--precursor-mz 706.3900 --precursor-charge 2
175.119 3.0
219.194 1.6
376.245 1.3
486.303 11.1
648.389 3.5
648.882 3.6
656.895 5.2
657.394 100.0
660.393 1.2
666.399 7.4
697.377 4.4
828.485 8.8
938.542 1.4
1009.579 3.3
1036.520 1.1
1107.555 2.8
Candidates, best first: no peptide assigned
Neutral mass: 1410.765 Da

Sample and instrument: Material from Phaeodactylum tricornutum was analysed. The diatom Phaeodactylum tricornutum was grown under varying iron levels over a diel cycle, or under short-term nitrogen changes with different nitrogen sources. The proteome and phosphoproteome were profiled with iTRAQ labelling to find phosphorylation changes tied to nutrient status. Trypsin digestion, iTRAQ 8-plex labelling, fractionation, IMAC phosphopeptide enrichment for phospho runs, LC-MS/MS on LTQ Orbitrap Velos or Velos Pro. Sample conditions: material: cells; fraction: fraction 2. Mass spectrometer used: LTQ Orbitrap Velos.